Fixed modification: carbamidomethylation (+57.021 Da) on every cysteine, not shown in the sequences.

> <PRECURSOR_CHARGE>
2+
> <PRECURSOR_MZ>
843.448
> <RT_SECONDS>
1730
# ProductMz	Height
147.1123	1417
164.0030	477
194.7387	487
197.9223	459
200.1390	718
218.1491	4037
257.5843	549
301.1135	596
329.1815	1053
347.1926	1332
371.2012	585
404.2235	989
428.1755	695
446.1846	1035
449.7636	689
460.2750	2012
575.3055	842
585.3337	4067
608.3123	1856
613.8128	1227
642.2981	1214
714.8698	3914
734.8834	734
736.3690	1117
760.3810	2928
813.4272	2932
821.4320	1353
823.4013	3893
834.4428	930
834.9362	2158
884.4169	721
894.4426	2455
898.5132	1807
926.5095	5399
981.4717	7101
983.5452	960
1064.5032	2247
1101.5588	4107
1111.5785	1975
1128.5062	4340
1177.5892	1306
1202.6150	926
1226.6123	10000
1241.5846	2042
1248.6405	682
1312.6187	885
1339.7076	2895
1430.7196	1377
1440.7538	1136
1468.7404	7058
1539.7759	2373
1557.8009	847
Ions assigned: y1 = 147.11; y2-H2O = 200.14; y2 = 218.15; GQD internal = 301.11; y3-H2O = 329.18; y3 = 347.19; b3 = 371.20; y4 = 460.28; y5 = 575.31; b5 = 585.33; b11++ = 613.81; b13++ = 734.88; y7 = 760.38; b7 = 813.43; prec-H2O++ = 834.44; prec-NH3++ = 834.94; a8 = 898.51; b8 = 926.51; y10 = 1101.56; b10 = 1111.58; y11 = 1202.62; b11 = 1226.61; b12 = 1339.71; y13 = 1430.72; a13 = 1440.75; b13 = 1468.74; b14 = 1539.78
ID: VRDLTPMIGQDIEAK
Chance of being right: 99%
Next best: none found
Modified residues: none
Cleavages seen: 11 of 14
Source protein: 30S ribosomal protein S1 (rpsA, A0A0D8FSJ1)
Location: 165-179
Species: Ferrimicrobium acidiphilum
Observed mass: 1684.881 Da
Another precursor seems to contribute: SATDALM[Oxidation]SASQGFTQR (2+, m/z 843.89): y3 = 404.22; b5 = 446.18; y5 = 608.31; y6 = 736.37; y7 = 823.40; y8 = 894.44; y9 = 981.47; y10 = 1128.51; y11 = 1241.58; y12 = 1312.62

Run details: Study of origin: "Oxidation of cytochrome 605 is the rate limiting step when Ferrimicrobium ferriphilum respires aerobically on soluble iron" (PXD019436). Sample origin: Ferrimicrobium acidiphilum DSM 19497. The sample: strain: DSM 19497; material: cells. Cleaved with trypsin. Mass spectrometer: Orbitrap Fusion. Fragmentation method: HCD.